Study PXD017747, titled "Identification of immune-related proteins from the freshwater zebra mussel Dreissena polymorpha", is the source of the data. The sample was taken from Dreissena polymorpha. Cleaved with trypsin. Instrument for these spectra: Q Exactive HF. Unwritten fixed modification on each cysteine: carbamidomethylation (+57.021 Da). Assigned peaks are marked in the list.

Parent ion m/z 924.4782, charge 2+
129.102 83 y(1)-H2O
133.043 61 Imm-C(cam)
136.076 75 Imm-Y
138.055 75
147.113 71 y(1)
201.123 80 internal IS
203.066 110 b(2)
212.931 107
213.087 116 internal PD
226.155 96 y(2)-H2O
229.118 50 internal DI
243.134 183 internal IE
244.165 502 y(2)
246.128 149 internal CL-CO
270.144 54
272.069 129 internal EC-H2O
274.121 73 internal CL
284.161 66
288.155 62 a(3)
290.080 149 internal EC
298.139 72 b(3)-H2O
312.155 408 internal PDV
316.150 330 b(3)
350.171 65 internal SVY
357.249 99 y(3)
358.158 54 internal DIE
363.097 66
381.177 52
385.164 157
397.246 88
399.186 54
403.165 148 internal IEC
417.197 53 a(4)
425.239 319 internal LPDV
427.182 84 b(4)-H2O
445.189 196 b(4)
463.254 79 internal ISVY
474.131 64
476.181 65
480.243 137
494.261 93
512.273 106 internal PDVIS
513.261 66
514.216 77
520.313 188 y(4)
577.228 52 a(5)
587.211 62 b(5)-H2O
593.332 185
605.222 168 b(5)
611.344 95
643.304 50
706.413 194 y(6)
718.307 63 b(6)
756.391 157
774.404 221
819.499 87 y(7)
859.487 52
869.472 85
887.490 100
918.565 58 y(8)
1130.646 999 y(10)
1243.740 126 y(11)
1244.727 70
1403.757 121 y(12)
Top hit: SDIECLPDVISVYLPK
Conf.: 99%
Next best: none close
PTMs: only the fixed ones
Formula: C83H134N18O27S
Share of listed intensity explained: 73%
Bond coverage: 12 of 15
Protein: ZP domain-containing protein (DPMN_170391, A0A9D4IEJ2)
Neutral mass: 1846.942 Da
Stretches of unproven order: S1-D2, P7-D8, S11-V12